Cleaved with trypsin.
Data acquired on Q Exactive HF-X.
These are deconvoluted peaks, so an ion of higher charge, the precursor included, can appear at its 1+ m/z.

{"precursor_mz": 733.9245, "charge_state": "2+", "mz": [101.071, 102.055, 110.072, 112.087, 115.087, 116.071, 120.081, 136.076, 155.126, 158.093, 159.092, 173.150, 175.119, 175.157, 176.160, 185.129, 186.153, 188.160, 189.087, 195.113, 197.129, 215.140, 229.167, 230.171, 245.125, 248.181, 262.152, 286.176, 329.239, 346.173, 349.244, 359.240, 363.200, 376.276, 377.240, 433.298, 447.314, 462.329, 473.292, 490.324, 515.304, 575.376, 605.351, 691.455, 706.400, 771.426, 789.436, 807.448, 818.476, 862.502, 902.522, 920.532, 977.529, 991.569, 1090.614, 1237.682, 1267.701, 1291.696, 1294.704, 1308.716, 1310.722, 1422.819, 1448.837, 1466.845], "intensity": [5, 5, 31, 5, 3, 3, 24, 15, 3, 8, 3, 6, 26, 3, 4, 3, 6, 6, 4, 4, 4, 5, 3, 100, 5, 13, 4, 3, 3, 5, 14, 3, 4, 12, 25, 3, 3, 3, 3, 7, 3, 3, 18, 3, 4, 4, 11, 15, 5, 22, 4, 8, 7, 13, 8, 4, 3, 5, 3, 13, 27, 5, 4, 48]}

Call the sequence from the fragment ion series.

Precursor: m/z 733.9245; charge: 2+; neutral mass: 1465.834 Da.

Series: y; read from: C-terminus; start: water plus a proton (19.018):
y1 175.119: +156.101 = R
y2 262.152: +87.033 = S
y3 363.200: +101.048 = T
y ion 862.502: +499.302 = a gap (residues unknown)
y ion 977.529: +115.027 = D
y ion 1090.614: +113.085 = L/I
End of the y ladder to MH+: 376.23 = F with the terminal +229.16

Start at 1.007 (a proton) and follow the b series from the N-terminus:
b1 377.240: +376.233 = F with the terminal +229.16
b2 490.324: +113.084 = L/I
b3 605.351: +115.027 = D
b4 706.400: +101.049 = T
b5 807.448: +101.048 = T
b6 920.532: +113.084 = L/I
b7 991.569: +71.037 = A

Joining the ladders at b 991.569 and y 363.200: 113.08 = L/I

We match the spectrum to (+229.16)-FIDTTLAITSR, calculated mass 1465.834 Da. Caveat: nothing in these steps tells L from I.

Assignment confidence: 0.99
Labelled peaks: [(112.087, "imm R-NH3"), (120.081, "imm F"), (158.093, "y1-NH3"), (175.119, "y1"), (230.171, "intact tag"), (245.125, "y2-NH3"), (262.152, "y2"), (286.176, "int(TLA)"), (346.173, "y3-NH3"), (349.244, "a1"), (363.200, "y3"), (377.240, "b1"), (462.329, "a2"), (490.324, "b2"), (605.351, "b3"), (706.400, "b4"), (789.436, "b5-H2O"), (807.448, "b5"), (862.502, "y8"), (902.522, "b6-H2O"), (920.532, "b6"), (977.529, "y9"), (991.569, "b7"), (1090.614, "y10"), (1466.845, "p")]